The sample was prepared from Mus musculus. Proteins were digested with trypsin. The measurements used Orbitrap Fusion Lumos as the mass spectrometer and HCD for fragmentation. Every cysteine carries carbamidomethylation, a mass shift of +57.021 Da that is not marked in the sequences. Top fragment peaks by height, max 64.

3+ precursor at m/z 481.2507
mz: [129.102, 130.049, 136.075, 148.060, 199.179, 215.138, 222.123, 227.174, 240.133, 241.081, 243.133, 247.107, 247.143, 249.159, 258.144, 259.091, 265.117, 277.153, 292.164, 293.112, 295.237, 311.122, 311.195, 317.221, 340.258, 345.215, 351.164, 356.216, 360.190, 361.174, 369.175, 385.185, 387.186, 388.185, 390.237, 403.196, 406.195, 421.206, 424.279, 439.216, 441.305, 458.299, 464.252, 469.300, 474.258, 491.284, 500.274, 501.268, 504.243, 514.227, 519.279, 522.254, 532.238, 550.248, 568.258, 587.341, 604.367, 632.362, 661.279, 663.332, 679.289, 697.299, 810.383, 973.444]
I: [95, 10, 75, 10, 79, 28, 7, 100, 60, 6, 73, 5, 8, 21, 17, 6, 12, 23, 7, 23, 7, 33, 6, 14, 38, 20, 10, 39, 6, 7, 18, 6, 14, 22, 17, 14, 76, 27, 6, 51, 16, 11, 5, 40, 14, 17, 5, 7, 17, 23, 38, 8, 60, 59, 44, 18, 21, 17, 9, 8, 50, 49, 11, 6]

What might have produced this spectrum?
{"LLLEYLEEKYE": "99%"}

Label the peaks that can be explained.
- y1, 148.060
- y2, 311.122
- y3, 439.216
- y4, 568.258
- y5, 697.299
- y6, 810.383
- y7, 973.444
- b2, 227.174
- b3, 340.258
- b4, 469.300
- b5, 632.362
- y1-H2O, 130.049
- y2-H2O, 293.112
- y3-H2O, 421.206
- y4-H2O, 550.248
- y5-H2O, 679.289
- a2, 199.179
- a4, 441.305
- a5, 604.367
- int LE-CO, 215.138
- int EK-H2O, 240.133
- int EE-H2O, 241.081
- int LE, 243.133
- int YL-CO, 249.159
- int EK, 258.144
- int EE, 259.091
- int YL, 277.153
- int KY, 292.164
- int LLE, 356.216
- int EEK-H2O, 369.175
- int EEK, 387.186
- int LEY-H2O, 388.185
- int LEY, 406.195
- int LLEY, 519.279
- immonium Y, 136.075

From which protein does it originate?
Glutathione S-transferase class-mu 26 kDa isozyme (P08515, Schistosoma japonicum), residues 19 to 29.